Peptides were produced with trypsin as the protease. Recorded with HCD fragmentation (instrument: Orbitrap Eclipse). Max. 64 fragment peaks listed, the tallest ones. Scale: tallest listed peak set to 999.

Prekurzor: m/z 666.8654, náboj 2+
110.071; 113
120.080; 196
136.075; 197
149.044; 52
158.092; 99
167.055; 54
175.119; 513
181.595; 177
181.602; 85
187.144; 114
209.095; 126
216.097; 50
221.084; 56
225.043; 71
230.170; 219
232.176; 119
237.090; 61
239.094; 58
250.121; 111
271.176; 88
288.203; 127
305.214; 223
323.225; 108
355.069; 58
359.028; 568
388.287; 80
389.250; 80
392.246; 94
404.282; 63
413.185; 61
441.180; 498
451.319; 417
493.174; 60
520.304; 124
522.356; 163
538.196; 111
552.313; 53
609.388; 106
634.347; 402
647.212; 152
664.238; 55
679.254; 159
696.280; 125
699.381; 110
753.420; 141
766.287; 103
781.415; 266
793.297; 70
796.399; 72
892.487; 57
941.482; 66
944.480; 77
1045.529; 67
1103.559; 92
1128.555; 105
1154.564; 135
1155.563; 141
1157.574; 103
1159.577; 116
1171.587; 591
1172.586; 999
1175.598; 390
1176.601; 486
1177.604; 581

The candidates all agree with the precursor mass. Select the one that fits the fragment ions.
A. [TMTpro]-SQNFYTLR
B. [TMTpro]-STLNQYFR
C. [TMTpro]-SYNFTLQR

The answer is A, [TMTpro]-SQNFYTLR. b and y ions matched to peaks: 12 for A, 3 for B and 3 for C.

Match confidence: 0.99
Fragment assignments: 175.119 y1, 288.203 y2, 389.250 y3, 552.313 y4, 699.381 y5, 941.482 y7, 392.246 b1, 520.304 b2, 634.347 b3, 781.415 b4, 944.480 b5, 1045.529 b6, 158.092 y1-NH3, 271.176 y2-NH3, 796.399 y6-NH3, 753.420 a4, 120.080 imm F, 136.075 imm Y, 305.214 cleaved tag